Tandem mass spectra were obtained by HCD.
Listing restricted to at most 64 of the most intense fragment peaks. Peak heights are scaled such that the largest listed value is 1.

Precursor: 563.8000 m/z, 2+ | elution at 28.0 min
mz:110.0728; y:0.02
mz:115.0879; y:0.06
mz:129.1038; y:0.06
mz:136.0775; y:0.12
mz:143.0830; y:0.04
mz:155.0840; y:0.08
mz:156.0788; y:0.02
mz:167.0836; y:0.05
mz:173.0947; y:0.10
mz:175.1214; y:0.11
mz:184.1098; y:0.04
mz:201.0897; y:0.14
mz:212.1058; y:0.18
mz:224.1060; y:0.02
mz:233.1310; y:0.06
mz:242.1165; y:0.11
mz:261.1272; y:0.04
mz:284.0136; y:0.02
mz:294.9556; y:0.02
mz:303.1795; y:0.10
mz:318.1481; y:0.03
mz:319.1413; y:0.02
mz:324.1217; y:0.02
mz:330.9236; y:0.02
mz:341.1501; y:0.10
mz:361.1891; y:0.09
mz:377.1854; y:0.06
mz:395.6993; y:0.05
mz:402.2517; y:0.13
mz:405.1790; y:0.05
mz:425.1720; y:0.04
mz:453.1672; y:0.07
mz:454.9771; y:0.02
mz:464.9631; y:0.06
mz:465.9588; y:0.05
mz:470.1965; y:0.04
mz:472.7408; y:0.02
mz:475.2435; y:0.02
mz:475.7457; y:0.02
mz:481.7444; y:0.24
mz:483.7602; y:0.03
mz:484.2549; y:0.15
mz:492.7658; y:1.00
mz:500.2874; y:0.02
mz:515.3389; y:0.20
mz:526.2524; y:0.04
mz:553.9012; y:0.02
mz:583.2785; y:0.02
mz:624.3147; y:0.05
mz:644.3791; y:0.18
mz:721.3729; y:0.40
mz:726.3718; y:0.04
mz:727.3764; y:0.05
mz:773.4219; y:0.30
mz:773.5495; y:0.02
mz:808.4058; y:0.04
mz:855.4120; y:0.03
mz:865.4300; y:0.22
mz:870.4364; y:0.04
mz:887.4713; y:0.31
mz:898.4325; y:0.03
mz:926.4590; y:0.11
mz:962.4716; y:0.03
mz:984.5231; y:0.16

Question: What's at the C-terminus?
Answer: Arginine [R].

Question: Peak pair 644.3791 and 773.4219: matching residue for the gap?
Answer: Gap of 129.0428 observed, consistent with residue mass 129.0426 for glutamate (E).

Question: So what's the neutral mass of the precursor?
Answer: 1125.585 Da, from (m/z − 1.00728) × 2.

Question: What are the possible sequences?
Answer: AAPNEELVQR (confident, 99%)

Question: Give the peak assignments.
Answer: {"a2": 115.0879, "b2": 143.0830, "y1": 175.1214, "internal PN-CO": 184.1098, "internal PN": 212.1058, "y2": 303.1795, "internal PNE": 341.1501, "y3": 402.2517, "internal PNEE": 470.1965, "y8-H2O++": 483.7602, "y8-NH3++": 484.2549, "y8++": 492.7658, "y4": 515.3389, "internal PNEEL": 583.2785, "y5": 644.3791, "y6": 773.4219, "y7-NH3": 870.4364, "y7": 887.4713, "y8": 984.5231}

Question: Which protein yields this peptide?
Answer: tRNA-splicing endonuclease subunit Sen2 (TSEN2, Q8NCE0), residues 272 to 281.